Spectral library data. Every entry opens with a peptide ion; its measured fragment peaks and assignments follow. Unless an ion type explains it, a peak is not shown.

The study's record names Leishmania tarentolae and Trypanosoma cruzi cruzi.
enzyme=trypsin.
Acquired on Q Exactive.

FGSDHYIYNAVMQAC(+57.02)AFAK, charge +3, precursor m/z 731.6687
218.150 , 12 y2+
232.075 , 9 int AC(+57.02)
260.107 , 20 int MQ
278.114 , 14 int YN
303.112 , 13 int AC(+57.02)A
349.151 , 8 int YNA
365.220 , 18 y3+
379.142 , 9 int C(+57.02)AF
436.255 , 19 y4+
549.236 , 20 b9++
584.756 , 20 b10++
596.285 , 28 y5+
667.323 , 61 y6+
707.276 , 30 b6+
778.358 , 27 y7-NH3+
792.368 , 11 a7+
795.382 , 44 y7+
820.362 , 43 b7+
926.421 , 100 y8+
983.424 , 28 b8+
1025.489 , 17 y9+
1097.466 , 29 b9+
1168.507 , 53 b10+
1267.573 , 16 b11+
Posterior probability: 0.99

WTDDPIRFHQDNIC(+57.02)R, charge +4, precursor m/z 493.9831
158.092 , 7 y1-NH3+
159.092 , 100 W immonium
175.119 , 20 y1+
189.087 , 11 int TD-CO
217.082 , 13 int TD
335.148 , 22 y2+
448.238 , 11 y3+
562.278 , 37 y4+
651.375 , 9 int PIRFH
677.305 , 31 y5+
728.372 , 9 y11++
728.874 , 11 y11++ 13C
805.366 , 16 y6+
Posterior probability: 0.99